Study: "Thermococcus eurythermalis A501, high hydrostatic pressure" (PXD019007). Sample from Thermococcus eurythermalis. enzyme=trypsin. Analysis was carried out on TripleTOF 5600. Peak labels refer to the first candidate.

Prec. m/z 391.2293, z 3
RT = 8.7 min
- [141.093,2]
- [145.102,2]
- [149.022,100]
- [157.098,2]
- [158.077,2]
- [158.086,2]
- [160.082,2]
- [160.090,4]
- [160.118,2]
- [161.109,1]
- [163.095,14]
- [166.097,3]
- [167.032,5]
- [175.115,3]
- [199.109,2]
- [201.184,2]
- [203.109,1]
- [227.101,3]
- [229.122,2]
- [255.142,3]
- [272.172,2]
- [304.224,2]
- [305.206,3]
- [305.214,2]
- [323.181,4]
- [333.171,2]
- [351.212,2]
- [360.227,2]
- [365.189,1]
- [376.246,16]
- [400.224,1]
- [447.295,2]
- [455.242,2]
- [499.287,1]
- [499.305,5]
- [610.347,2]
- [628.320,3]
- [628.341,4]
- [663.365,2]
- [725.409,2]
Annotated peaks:
  376.25 b1
  499.31 y4
  628.34 y5
  255.14 y2-NH3
  272.17 y2
  305.21 cleaved tag
  447.30 b2
  400.22 y3
Possible identities:
1. [iTRAQ8plex]-AAPEVQPR, very strong, 99%
Modified residues: an iTRAQ 8-plex tag on the N-terminus
Theoretical neutral mass: 1170.6664 Da
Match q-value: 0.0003
Protein: Cell division protein FtsZ (ftsZ, A0A097QTS2)
Measured neutral mass: 1170.666 Da